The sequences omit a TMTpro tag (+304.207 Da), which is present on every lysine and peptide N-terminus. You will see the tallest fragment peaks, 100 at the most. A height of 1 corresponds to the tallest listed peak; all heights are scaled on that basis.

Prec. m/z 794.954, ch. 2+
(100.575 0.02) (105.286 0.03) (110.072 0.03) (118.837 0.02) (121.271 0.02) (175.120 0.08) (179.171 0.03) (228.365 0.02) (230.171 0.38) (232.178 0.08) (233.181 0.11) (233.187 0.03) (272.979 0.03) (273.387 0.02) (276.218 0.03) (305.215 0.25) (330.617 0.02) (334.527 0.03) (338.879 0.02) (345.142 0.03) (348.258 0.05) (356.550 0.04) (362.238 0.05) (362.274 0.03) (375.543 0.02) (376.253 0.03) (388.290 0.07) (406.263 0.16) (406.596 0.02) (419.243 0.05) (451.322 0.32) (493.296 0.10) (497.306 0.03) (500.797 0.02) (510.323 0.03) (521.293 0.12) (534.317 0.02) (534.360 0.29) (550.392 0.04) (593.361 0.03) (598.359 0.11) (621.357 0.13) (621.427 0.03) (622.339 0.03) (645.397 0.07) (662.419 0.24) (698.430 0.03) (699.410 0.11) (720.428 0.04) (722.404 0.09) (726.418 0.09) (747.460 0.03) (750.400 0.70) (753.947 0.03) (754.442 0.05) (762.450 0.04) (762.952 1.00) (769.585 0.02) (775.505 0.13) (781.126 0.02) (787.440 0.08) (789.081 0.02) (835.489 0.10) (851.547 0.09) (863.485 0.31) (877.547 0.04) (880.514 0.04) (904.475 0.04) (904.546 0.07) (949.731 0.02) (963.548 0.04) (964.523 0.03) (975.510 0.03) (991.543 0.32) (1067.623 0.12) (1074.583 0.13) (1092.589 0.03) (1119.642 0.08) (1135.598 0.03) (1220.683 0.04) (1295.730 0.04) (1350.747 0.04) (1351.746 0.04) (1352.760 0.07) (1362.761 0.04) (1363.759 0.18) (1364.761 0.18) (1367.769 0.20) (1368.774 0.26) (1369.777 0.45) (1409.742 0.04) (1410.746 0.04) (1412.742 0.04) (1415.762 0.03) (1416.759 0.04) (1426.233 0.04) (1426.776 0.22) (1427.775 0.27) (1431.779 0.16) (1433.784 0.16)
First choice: TSQEIQM[Oxidation]K (probable) / TSQELQM[Oxidation]K (outside chance)
Mods: oxidation on M7 | Formula: C55[13C]14H119N13[15N]4O22S | Intensity explained: 47% | Cleavages seen: 7 of 7 | Measured neutral mass: 1587.893 Da | Order taken from the database: none
What each peak is for the first candidate: y_1 at 451.32, y_2 at 598.36, y_3 at 726.42, b_1 at 406.26, b_2 at 493.30, b_3 at 621.36, b_4 at 750.40, b_5 at 863.49, b_6 at 991.54, y_2-CH4SO at 534.36, y_3-CH4SO at 662.42, y_4-CH4SO at 775.51, y_5-CH4SO at 904.55, y_7-CH4SO at 1119.64, b_7-CH4SO at 1074.58, a_3 at 593.36, a_4 at 722.40, a_5 at 835.49, a_6 at 963.55, precursor-CH4SO^2 at 762.95, SQE internal at 345.14, cleaved tag at 305.22

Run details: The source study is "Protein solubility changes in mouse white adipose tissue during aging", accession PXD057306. Sample: Mus musculus. The study examines how protein solubility (the insoluble proteome) changes in mouse white adipose tissue with aging. Soluble and insoluble tissue fractions were labeled with 18-plex TMT, pooled into one mix, and analyzed as a series of basic pH reverse phase fractions. Sample details: run type: fraction series; material: white adipose tissue; fraction: basic pH reverse phase fraction 26. Proteolytic enzyme: trypsin. Fragmentation: HCD; instrument: Q Exactive HF.